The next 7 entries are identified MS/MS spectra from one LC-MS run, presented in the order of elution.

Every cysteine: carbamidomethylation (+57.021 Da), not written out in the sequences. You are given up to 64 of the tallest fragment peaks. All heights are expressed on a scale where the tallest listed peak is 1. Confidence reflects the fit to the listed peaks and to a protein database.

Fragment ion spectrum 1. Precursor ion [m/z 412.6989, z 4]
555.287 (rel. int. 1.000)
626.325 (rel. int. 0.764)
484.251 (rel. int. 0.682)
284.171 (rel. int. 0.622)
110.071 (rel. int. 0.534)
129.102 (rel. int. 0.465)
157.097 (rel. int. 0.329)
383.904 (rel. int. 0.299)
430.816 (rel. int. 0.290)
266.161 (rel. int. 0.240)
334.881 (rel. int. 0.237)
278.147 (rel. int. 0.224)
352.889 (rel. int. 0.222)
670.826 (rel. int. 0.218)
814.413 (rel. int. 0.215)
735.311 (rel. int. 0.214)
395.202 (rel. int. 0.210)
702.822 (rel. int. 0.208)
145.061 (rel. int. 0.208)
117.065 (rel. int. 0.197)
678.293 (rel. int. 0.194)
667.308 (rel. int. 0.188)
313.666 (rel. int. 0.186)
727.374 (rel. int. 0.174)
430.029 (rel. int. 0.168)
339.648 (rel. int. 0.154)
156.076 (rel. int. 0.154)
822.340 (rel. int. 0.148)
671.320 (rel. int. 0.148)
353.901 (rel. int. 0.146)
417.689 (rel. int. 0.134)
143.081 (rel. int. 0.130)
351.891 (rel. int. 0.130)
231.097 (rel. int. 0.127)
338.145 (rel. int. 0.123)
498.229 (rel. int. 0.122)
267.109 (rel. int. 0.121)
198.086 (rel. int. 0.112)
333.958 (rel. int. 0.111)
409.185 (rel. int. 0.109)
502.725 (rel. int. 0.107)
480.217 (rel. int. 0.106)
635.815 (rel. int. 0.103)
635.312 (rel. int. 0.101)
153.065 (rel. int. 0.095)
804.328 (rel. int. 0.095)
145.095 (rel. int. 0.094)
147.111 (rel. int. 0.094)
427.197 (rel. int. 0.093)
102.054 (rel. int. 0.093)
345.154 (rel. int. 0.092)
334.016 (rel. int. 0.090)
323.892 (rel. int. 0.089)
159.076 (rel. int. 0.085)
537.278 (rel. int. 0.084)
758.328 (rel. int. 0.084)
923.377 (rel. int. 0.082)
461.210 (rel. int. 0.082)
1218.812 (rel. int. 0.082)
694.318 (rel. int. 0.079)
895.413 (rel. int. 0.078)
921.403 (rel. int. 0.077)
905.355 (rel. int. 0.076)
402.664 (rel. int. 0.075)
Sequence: VGSAM(ox)RSESTAAAEHK (prob. 0.99)
Mods: oxidation on M5
Formula: C65H110N22O26S
Organism: Homo sapiens
Residues the ladder does not order: V1-G2, M5-E8, A13-E14
Matched peaks:
y_1	147.111
y_2	284.171
y_4	484.251
y_5	555.287
y_5++	278.147
y_6	626.325
y_6++	313.666
y_7	727.374
y_8	814.413
y_12++	667.308
y_13++	702.822
b_2	157.097
b_8++	417.689
b_9	921.403
b_9++	461.210
y_2-H2O	266.161
y_3-H2O	395.202
y_5-H2O	537.278
y_12-CH4SO++	635.312
y_13-CH4SO++	670.826
y_13-NH3++	694.318
b_8-NH3++	409.185
b_10-H2O++	502.725
a_2	129.102
internal-GS-CO	117.065
internal-AA	143.081
internal-GS	145.061
internal-SA	159.076
internal-EH	267.109
internal-AEH	338.145
E immonium	102.054
H immonium	110.071
y_12-CH4SO++ isotope	635.815

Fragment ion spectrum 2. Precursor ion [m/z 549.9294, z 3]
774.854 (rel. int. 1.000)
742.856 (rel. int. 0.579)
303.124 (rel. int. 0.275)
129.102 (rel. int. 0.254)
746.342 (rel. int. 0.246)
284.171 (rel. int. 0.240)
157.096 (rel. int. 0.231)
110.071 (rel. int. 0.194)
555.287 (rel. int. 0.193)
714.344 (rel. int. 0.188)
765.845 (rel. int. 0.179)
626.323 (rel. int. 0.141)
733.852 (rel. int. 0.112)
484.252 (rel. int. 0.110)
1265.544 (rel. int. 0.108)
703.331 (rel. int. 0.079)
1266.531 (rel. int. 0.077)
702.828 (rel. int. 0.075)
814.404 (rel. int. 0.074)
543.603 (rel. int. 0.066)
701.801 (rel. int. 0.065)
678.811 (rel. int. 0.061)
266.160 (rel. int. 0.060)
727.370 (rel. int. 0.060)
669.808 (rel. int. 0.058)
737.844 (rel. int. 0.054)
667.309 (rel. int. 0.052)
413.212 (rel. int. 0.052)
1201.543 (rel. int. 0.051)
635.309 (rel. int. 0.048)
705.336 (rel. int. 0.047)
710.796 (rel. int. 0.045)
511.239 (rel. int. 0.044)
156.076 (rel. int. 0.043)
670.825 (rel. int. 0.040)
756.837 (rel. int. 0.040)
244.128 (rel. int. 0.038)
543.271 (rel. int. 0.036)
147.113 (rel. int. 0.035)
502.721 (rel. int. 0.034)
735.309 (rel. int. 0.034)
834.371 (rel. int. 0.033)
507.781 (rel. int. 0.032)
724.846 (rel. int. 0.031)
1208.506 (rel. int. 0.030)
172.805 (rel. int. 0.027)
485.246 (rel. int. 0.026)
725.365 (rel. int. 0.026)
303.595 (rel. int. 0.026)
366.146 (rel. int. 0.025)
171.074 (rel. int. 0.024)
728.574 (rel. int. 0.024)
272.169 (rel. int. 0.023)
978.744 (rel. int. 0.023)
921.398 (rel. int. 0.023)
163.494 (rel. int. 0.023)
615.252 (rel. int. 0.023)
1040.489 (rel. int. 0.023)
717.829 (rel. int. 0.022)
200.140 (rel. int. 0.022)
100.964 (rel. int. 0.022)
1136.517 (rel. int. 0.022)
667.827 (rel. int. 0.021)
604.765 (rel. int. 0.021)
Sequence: VGSAM(ox)RSESTAAAEHK (prob. 0.99)
Mods: oxidation on M5
Formula: C65H110N22O26S
Organism: Homo sapiens
Residues the ladder does not order: M5-S7
Matched peaks:
y_1	147.113
y_2	284.171
y_3	413.212
y_4	484.252
y_5	555.287
y_6	626.323
y_7	727.370
y_8	814.404
y_12++	667.309
y_13++	702.828
y_14++	746.342
y_15++	774.854
b_2	157.096
b_3	244.128
b_7	705.336
b_8	834.371
b_9	921.398
y_2-H2O	266.160
y_12-CH4SO++	635.309
y_13-CH4SO++	670.825
y_14-CH4SO++	714.344
y_15-CH4SO++	742.856
y_15-H2O++	765.845
b_10-H2O++	502.721
a_2	129.102
H immonium	110.071
y_13++ isotope	703.331

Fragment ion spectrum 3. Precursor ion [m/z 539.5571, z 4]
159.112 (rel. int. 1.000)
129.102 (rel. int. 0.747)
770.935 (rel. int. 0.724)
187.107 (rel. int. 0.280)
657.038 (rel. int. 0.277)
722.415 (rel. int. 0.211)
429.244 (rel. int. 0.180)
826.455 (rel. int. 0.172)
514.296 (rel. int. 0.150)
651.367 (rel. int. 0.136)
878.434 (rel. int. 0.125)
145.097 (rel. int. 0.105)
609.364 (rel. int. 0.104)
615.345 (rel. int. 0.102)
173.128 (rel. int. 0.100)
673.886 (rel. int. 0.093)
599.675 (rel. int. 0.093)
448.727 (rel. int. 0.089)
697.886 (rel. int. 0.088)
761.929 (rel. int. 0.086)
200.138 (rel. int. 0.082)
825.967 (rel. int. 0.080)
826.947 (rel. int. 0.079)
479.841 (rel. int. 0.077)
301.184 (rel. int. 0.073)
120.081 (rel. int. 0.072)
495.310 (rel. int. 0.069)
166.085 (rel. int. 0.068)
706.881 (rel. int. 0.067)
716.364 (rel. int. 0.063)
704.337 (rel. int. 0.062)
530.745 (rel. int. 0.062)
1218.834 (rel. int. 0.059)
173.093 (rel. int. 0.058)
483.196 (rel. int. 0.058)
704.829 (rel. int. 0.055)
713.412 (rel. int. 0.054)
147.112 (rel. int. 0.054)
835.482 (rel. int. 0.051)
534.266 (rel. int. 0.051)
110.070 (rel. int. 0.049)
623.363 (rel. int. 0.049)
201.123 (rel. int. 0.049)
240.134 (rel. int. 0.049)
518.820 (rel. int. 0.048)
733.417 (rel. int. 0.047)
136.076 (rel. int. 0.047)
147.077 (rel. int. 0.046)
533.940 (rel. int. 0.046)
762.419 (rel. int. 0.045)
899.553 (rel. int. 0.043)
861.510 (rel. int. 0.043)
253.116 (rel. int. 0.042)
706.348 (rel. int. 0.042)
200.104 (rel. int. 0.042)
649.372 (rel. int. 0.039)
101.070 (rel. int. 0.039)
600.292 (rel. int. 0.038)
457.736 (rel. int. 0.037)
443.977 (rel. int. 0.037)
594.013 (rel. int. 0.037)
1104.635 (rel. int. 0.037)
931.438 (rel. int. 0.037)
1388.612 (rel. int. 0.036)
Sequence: SVTAKQPPEIDKKNEKSKK (prob. 0.99)
Mods: none
Formula: C93H163N27O31
Organism: Homo sapiens
Residues the ladder does not order: S1-V2, K5-Q6, N14-K18
Matched peaks:
y_1	147.112
y_6	733.417
y_7	861.510
y_8++	495.310
y_9	1104.635
y_10++	609.364
y_11++	673.886
y_12++	722.415
y_13++	770.935
y_13+++	514.296
y_15+++	599.675
y_16+++	623.363
y_17+++	657.038
b_2	187.107
b_6	615.345
y_1-H2O	129.102
y_5-H2O++	301.184
y_12-H2O++	713.412
y_13-H2O++	761.929
y_13-NH3++	762.419
y_14-H2O++	825.967
y_14-NH3++	826.455
a_2	159.112
internal-TA-CO	145.097
internal-TA	173.093
internal-VT-CO	173.128
internal-AK	200.138
internal-VT	201.123
internal-TAKQ	429.244
Q immonium	101.070

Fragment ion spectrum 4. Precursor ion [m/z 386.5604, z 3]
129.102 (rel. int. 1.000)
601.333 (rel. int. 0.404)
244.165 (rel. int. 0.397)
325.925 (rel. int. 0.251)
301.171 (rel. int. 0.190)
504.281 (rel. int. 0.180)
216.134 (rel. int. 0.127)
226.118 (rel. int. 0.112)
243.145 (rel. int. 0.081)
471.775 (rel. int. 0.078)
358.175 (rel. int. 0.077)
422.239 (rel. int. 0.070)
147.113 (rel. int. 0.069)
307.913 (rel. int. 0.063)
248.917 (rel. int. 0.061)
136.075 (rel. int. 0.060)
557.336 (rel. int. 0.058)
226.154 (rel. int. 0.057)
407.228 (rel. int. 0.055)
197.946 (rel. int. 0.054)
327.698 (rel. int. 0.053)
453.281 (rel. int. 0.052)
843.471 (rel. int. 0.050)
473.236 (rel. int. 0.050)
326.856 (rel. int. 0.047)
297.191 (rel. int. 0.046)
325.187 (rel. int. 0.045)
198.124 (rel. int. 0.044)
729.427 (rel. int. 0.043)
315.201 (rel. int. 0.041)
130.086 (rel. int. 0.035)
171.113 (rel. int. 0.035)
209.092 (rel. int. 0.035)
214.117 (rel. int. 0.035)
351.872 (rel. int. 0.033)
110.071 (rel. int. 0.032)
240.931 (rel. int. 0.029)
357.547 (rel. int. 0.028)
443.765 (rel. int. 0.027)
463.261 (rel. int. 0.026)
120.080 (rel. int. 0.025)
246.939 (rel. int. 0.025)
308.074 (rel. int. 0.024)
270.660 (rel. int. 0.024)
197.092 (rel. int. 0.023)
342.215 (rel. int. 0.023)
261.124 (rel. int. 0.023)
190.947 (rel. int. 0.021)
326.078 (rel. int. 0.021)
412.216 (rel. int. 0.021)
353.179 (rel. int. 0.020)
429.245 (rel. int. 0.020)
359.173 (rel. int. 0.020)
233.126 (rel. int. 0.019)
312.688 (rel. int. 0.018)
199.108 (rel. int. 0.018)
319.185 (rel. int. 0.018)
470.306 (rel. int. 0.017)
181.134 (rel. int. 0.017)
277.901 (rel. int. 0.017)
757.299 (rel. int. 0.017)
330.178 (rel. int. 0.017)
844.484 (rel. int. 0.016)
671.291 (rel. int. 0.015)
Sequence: SKVNKPPYPK (prob. 0.99)
Mods: none
Formula: C54H88N14O14
Organism: Homo sapiens
Residues the ladder does not order: none
Matched peaks:
y_1	147.113
y_2	244.165
y_3	407.228
y_4	504.281
y_5	601.333
y_5++	301.171
y_6	729.427
y_7	843.471
y_7++	422.239
y_8++	471.775
y_9+++	357.547
b_2	216.134
b_3	315.201
b_4	429.245
b_5	557.336
b_6++	327.698
y_1-H2O	129.102
y_1-NH3	130.086
y_2-H2O	226.154
y_8-NH3++	463.261
b_2-H2O	198.124
b_2-NH3	199.108
b_3-H2O	297.191
b_4-NH3	412.216
b_5-NH3++	270.660
b_6-NH3++	319.185
internal-VN	214.117
internal-PY-CO	233.126
internal-NK	243.145
internal-PY	261.124
internal-KVN	342.215
internal-PPY	358.175
internal-KVNK	470.306
Y immonium	136.075

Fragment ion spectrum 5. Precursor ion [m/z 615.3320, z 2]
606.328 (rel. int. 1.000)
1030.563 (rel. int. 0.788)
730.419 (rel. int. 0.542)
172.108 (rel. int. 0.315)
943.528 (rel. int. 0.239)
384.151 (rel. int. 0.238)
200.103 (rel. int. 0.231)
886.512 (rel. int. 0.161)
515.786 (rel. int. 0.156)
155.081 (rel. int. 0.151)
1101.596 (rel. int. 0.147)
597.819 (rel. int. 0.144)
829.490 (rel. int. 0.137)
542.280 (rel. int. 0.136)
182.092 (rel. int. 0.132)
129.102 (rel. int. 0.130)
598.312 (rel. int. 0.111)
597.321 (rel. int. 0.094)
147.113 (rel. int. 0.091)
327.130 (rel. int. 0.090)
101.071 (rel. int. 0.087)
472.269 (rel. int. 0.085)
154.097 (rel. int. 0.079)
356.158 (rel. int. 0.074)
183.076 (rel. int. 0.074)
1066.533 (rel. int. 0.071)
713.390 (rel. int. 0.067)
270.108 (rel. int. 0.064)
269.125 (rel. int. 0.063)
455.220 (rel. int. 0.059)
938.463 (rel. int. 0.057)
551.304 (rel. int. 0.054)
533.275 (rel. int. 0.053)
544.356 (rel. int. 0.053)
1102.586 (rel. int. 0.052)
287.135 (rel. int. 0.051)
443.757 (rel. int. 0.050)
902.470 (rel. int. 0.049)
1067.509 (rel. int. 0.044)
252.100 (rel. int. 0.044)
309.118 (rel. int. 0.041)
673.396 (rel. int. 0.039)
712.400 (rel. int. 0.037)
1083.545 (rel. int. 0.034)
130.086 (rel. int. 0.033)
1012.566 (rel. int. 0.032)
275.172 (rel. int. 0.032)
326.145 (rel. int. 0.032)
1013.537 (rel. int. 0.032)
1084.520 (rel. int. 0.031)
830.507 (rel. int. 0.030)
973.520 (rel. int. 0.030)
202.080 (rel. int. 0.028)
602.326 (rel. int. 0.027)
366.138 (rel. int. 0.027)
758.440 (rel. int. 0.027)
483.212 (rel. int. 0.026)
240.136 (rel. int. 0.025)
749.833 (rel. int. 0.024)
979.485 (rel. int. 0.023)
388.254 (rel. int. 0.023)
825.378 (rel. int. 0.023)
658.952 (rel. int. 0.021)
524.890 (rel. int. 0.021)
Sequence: QASGGVGERLQK (prob. 0.99)
Mods: none
Formula: C50H88N18O18
Organism: Homo sapiens
Residues the ladder does not order: none
Matched peaks:
y_1	147.113
y_2	275.172
y_3	388.254
y_4	544.356
y_5	673.396
y_6	730.419
y_7	829.490
y_8	886.512
y_8++	443.757
y_9	943.528
y_9++	472.269
y_10	1030.563
y_10++	515.786
y_11	1101.596
y_11++	551.304
b_2	200.103
b_3	287.135
b_11	1083.545
b_11++	542.280
y_1-H2O	129.102
y_1-NH3	130.086
y_6-NH3	713.390
y_10-NH3	1013.537
b_2-H2O	182.092
b_2-NH3	183.076
b_3-H2O	269.125
b_3-NH3	270.108
b_4-H2O	326.145
b_4-NH3	327.130
b_5-NH3	384.151
b_9-NH3	825.378
b_10-NH3	938.463
b_11-NH3	1066.533
b_11-H2O++	533.275
a_1	101.071
a_2	172.108
precursor-H2O++	606.328
internal-SGG	202.080

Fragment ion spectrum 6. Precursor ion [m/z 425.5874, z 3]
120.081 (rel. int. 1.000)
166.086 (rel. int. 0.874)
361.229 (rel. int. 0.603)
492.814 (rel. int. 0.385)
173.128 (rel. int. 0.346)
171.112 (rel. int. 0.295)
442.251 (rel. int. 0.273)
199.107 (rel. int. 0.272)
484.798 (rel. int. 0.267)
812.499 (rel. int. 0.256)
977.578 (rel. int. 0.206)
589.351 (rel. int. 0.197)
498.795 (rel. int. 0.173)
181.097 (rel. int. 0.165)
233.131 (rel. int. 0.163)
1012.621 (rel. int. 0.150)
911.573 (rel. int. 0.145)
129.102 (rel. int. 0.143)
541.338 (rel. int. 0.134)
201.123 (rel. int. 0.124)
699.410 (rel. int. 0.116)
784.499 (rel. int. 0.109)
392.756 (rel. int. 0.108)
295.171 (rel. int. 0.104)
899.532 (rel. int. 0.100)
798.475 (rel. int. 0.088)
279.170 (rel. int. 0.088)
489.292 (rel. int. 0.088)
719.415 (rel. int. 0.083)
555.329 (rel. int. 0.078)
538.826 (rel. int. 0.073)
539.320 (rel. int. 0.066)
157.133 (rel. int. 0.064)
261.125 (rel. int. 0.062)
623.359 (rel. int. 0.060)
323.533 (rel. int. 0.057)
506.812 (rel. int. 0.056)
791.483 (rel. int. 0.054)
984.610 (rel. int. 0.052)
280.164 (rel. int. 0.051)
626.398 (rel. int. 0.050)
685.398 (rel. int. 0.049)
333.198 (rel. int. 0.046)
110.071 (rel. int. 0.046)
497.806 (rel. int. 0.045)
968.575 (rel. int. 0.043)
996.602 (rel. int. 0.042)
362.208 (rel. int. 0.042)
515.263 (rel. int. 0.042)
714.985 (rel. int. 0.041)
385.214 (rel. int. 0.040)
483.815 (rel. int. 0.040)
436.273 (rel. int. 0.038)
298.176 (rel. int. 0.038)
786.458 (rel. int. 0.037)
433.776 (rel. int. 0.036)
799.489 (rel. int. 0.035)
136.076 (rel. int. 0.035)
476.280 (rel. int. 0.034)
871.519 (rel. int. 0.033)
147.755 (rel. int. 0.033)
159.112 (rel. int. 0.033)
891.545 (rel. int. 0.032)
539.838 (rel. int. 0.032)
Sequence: PTVSVKRDLLF (prob. 0.99)
Mods: none
Formula: C59H99N15O16
Organism: Homo sapiens
Residues the ladder does not order: S4-V5, K6-D8
Matched peaks:
y_1	166.086
y_2	279.170
y_6	791.483
y_8	977.578
y_8++	489.292
y_9++	538.826
y_10++	589.351
b_2	199.107
b_3	298.176
b_8++	442.251
b_9++	498.795
b_2-H2O	181.097
b_3-H2O	280.164
a_2	171.112
internal-TV-CO	173.128
internal-TV	201.123
F immonium	120.081

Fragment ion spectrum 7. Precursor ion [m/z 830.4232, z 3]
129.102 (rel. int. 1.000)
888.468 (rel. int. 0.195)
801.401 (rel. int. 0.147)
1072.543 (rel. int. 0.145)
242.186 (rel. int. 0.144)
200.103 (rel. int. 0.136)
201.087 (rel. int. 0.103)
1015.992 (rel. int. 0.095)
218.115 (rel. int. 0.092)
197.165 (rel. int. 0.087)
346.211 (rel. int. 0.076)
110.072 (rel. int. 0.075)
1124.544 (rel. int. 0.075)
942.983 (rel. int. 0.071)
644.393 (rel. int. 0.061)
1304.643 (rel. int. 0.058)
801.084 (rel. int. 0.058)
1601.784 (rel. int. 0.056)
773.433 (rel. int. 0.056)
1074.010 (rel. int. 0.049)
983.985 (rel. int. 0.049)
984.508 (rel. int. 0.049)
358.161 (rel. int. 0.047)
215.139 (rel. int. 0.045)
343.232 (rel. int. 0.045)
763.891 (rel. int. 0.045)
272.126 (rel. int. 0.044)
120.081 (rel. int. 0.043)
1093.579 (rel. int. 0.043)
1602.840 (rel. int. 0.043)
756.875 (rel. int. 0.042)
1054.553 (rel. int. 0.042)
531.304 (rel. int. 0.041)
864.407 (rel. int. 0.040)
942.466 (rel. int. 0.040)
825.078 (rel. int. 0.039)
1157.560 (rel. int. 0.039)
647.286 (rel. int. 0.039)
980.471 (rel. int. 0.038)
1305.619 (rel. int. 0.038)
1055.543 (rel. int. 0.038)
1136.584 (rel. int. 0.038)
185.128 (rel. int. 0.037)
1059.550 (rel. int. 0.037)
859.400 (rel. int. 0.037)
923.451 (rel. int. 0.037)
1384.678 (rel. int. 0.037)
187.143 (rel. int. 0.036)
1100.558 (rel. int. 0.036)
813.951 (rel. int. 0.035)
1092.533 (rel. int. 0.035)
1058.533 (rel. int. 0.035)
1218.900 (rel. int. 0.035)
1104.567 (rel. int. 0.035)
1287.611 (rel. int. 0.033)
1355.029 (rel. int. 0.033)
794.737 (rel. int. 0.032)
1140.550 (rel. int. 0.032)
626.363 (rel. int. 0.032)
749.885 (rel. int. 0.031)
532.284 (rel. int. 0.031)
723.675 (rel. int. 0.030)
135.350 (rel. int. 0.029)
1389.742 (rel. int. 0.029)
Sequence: KITSTIEDPSIFGHVEEM(ox)LKQA (prob. 0.99)
Mods: oxidation on M18
Formula: C109H177N27O37S
Organism: Homo sapiens
Residues the ladder does not order: K1-I2, S4-T5, P9-S10, Q21-A22
Matched peaks:
y_2	218.115
y_3	346.211
y_7	864.407
y_9	1100.558
y_10	1157.560
y_11	1304.643
y_14	1601.784
y_14++	801.401
y_16++	923.451
y_19++	1074.010
y_20++	1124.544
b_2	242.186
b_3	343.232
b_5	531.304
b_6	644.393
b_7	773.433
b_8	888.468
b_10	1072.543
b_13	1389.742
b_14++	763.891
b_17++	942.466
b_18++	1015.992
b_20++	1136.584
y_2-H2O	200.103
y_2-NH3	201.087
y_10-NH3	1140.550
y_11-NH3	1287.611
b_10-H2O	1054.553
b_10-NH3	1055.543
internal-IT-CO	187.143
internal-IT	215.139
internal-IED	358.161
H immonium	110.072
F immonium	120.081

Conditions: The sample was taken from Homo sapiens. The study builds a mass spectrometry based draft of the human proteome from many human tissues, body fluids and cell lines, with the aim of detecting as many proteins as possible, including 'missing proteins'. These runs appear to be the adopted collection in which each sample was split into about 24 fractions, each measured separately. The method of fragmentation was HCD.